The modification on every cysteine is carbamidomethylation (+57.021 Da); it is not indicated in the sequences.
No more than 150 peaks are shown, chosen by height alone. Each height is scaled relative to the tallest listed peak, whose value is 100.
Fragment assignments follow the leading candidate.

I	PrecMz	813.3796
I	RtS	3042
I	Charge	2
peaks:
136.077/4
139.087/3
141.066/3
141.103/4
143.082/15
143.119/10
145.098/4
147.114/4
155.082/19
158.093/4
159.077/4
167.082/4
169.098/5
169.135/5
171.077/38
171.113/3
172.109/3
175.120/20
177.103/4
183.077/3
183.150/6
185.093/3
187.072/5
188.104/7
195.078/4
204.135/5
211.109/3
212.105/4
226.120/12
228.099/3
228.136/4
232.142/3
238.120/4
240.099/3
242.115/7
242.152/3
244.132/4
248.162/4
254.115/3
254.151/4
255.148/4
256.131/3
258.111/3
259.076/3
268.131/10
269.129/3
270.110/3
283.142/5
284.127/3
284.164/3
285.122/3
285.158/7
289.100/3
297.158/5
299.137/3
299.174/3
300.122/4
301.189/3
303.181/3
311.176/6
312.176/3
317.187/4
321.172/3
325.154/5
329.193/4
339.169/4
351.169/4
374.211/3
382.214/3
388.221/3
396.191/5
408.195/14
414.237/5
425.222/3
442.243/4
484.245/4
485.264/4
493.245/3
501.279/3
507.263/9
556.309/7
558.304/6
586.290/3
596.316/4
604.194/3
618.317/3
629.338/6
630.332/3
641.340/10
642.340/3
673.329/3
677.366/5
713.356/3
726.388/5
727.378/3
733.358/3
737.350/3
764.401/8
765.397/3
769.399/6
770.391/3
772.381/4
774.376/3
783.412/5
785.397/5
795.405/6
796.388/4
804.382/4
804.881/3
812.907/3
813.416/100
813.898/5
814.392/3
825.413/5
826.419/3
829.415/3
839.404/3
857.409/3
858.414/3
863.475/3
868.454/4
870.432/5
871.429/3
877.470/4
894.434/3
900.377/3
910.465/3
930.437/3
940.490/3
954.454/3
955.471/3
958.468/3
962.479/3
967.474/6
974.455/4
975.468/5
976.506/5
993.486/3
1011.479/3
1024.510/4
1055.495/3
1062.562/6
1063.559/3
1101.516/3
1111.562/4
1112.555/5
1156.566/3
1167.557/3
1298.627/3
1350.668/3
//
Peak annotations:
y1+ 147.114
y2+ 248.162
y3+ 408.195
y4+ 507.263
y6+ 677.366
y7+ 764.401
y10+ 1062.562
y12+ 1350.668
b2-CH4SO+ 212.105
b2-NH3+ 259.076
b5-NH3+ 604.194
b10-CH4SO+ 1055.495
p-H2O++ 804.382
y7+ isotope 765.397
p-H2O++ isotope 804.881
y10+ isotope 1063.559
Assignment: QM(ox)CQGQLSGIVCTK
Probability correct: 0.85
Lower-ranked matches: none found
Modifications: oxidation on M2
Elemental formula: C64H112N20O23S3
Calculated mass: 1624.7371 Da
Error: +4.6 ppm
Matched intensity: 10%
Organism: Homo sapiens
Observed mass: 1624.745 Da

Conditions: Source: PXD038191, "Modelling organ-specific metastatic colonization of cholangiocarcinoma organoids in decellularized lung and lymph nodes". This one is from Homo sapiens. Sample conditions: material: decellularized lung tissue. Protease: trypsin. Acquired on Orbitrap Fusion Lumos with HCD.